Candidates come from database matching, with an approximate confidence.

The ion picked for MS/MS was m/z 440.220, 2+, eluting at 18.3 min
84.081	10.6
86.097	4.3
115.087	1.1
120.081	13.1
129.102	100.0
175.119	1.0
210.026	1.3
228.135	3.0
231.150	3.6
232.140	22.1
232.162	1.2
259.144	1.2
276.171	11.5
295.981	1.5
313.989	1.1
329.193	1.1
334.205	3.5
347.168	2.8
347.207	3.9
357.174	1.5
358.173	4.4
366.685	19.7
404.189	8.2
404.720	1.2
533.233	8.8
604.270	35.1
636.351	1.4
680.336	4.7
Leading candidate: FKAEGN(+0.98)GR [99%]
Modifications: deamidation on N6
Monoisotopic mass: 878.4246 Da
Explained intensity: 52%
Backbone bonds with an ion: 7 of 7
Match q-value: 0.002
Source protein: Glyceraldehyde-3-phosphate dehydrogenase-like protein (gap2, Q02PG5)
Protein positions: 79-86
Protein's organism: Pseudomonas aeruginosa
Precursor neutral mass: 878.425 Da
Ions assigned: 604.27 is y6 | 232.14 is y2 | 366.69 is y7++ | 120.08 is immonium F | 276.17 is b2 | 84.08 is immonium K-NH3 | 533.23 is y5 | 404.19 is y4 | 358.17 is y7-NH3++ | 347.21 is b3 | 347.17 is y3 | 259.14 is b2-NH3 | 175.12 is y1

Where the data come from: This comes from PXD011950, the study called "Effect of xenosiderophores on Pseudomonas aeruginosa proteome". The biological source of the sample is Pseudomonas aeruginosa PAO1. Sample conditions: strain: PAO1; material: cell lysate; medium: iron-starvation medium. Cleaved with trypsin. MS/MS acquired on Q Exactive.